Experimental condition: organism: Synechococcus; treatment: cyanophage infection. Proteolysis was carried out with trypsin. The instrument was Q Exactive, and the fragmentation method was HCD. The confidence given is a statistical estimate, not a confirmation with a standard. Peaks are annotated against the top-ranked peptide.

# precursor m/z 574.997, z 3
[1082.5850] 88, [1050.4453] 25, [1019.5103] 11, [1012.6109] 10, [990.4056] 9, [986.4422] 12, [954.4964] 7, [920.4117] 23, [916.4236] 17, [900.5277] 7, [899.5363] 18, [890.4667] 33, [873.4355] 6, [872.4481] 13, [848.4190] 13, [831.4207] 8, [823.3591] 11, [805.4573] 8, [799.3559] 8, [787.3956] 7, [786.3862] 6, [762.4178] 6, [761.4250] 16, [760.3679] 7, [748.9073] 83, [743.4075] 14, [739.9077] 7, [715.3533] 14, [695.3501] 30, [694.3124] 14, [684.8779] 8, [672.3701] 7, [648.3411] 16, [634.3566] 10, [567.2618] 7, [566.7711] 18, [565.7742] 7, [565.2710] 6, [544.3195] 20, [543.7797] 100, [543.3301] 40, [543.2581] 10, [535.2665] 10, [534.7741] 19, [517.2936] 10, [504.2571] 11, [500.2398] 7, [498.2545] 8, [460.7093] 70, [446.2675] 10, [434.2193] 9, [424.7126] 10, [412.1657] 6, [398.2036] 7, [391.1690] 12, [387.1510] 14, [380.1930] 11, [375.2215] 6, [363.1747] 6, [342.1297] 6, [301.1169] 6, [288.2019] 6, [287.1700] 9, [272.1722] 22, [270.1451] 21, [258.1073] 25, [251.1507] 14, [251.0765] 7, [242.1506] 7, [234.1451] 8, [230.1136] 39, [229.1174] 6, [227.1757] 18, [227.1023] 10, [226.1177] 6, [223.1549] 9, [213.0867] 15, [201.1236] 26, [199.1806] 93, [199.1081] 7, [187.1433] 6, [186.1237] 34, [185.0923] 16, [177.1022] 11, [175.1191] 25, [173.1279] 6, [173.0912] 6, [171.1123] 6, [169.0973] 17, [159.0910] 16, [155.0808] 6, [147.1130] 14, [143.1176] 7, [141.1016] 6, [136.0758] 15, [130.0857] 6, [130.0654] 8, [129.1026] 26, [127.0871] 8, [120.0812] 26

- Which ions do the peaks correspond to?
  175.1191 → y1 +R
288.2019 → y2 +I
446.2675 → y4 +GT
543.3301 → y5 +P
672.3701 → y6 +E
743.4075 → y7 +A
872.4481 → y8 +E
1082.5850 → y10 +PL
634.3566 → y11 2+ +K[Carbamidomethyl]
684.8779 → y12 2+ +T
748.9073 → y14 2+ +GA
805.4573 → y15 2+ +I
227.1757 → b2 +LI
186.1237 → y3-H2O 2+
739.9077 → y14-H2O 2+
199.1806 → a2
230.1136 → int. GAT
242.1506 → int. IGA

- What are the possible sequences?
  LIGATK[Carbamidomethyl]PLEAEPGTIR
Est. probability: 90%

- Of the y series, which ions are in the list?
  y1, y2, y4, y5, y6, y7, y8, y10, y11, y12, y14 and y15.